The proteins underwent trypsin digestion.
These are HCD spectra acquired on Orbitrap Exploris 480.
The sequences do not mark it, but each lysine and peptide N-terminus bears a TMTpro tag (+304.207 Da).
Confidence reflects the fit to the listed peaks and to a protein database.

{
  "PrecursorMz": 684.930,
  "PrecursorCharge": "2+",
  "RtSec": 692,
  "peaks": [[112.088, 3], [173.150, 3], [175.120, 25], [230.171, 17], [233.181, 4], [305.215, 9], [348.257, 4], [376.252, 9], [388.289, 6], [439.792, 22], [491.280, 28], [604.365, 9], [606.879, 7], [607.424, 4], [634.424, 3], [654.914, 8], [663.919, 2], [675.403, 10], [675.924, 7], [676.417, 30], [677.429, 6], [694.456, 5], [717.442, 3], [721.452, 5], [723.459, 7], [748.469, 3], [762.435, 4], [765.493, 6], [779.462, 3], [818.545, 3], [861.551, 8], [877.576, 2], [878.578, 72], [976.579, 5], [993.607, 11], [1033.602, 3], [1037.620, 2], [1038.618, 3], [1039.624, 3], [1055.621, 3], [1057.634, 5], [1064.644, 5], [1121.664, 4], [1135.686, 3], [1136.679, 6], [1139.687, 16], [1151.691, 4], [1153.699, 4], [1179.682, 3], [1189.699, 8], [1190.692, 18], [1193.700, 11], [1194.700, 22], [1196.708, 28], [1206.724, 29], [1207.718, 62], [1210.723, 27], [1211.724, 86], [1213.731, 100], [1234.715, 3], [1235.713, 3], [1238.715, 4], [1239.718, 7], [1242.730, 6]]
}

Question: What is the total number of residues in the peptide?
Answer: The peptide is 7 residues long.

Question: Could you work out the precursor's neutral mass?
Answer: 1367.845 Da [(m/z − 1.00728) × 2].

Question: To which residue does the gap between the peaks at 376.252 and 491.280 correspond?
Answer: Measured gap 115.028 versus residue mass 115.027: a match to aspartate (D).

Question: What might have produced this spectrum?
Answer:
1) ADLASKR (confidence 0.99)

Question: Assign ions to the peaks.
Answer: 112.09 R-NH3 immonium, 175.12 y1, 305.22 whole tag, 348.26 a1, 376.25 b1, 439.79 y5++, 491.28 b2, 604.37 b3, 607.42 y2, 675.40 b4, 675.92 precursor-H2O++, 676.42 precursor-NH3++, 677.43 y3-NH3, 694.46 y3, 748.47 y4-NH3, 762.44 b5, 765.49 y4, 861.55 y5-NH3, 878.58 y5, 976.58 y6-NH3, 993.61 y6